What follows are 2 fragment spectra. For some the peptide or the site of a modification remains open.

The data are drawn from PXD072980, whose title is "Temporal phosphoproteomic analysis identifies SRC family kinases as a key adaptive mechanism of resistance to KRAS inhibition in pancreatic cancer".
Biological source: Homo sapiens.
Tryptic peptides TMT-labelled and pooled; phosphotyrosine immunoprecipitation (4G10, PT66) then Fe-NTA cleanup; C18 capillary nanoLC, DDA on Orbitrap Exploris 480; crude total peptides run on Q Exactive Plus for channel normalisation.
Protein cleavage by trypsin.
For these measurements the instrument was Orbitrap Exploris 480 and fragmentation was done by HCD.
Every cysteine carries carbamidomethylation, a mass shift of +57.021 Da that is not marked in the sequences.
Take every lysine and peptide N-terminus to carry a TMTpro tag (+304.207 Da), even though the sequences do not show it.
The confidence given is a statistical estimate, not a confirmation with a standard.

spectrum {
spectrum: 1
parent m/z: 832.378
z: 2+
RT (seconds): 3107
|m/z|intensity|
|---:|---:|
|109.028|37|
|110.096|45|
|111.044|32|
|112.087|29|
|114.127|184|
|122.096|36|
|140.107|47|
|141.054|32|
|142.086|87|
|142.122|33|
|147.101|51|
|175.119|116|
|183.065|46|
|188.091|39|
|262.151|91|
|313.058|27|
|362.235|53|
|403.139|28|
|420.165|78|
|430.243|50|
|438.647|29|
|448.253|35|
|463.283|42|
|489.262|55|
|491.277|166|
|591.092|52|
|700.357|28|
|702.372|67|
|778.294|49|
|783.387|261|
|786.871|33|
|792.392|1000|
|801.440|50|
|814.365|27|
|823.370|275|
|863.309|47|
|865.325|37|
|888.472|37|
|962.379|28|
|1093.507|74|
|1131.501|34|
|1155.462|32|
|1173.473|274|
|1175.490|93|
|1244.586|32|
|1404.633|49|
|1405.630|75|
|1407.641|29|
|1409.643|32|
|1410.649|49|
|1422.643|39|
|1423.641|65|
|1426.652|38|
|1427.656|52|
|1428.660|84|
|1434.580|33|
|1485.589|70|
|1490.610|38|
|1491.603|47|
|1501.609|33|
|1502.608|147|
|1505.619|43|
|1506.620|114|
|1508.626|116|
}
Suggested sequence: WNPPAS[Phospho]AT[Phospho]LSR, probability 80%
Precursor neutral mass: 1662.741 Da
Assignments: {"112.087": "imm(R-NH3)", "175.119": "y1", "262.151": "y2", "783.387": "precursor-H3PO4 2+", "823.370": "precursor-H2O 2+", "865.325": "y7", "962.379": "y8", "1155.462": "y10-H2O", "1173.473": "y10"}

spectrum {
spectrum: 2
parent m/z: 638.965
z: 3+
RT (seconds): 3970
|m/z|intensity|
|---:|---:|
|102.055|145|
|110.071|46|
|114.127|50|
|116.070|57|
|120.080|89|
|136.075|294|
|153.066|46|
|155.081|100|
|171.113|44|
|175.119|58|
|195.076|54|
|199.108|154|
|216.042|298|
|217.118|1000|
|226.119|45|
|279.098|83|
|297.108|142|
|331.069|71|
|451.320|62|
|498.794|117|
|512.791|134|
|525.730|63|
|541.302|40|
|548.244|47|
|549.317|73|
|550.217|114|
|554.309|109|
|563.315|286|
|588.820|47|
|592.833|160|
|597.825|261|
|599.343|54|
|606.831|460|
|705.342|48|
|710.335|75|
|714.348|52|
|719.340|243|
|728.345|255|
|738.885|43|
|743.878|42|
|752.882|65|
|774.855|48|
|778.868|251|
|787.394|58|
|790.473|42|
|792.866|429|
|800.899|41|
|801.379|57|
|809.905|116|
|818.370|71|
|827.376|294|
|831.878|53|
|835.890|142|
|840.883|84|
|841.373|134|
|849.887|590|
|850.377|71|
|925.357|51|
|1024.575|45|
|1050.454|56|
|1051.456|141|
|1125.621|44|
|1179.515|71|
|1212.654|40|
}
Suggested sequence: ERLSSFTSY[Phospho]ENPT, probability 50%; ERLSSFTS[Phospho]YENPT, probability 45%
Localization is not certain.
Precursor neutral mass: 1913.873 Da
Assignments, assuming the first: {"102.055": "y1-H2O", "120.080": "imm(F)", "136.075": "imm(Y)", "199.108": "y2-H2O", "216.042": "imm(Y(ph))", "217.118": "y2", "331.069": "int SY[Phospho]", "512.791": "b6 2+", "554.309": "b7-H2O 2+", "563.315": "b7 2+", "597.825": "b8-H2O 2+", "606.831": "b8 2+", "719.340": "b9-H2O 2+", "728.345": "b9 2+", "790.473": "b4", "792.866": "b10 2+", "840.883": "b11-H2O 2+", "841.373": "b11-NH3 2+", "849.887": "b11 2+", "1024.575": "b6", "1125.621": "b7", "1212.654": "b8"}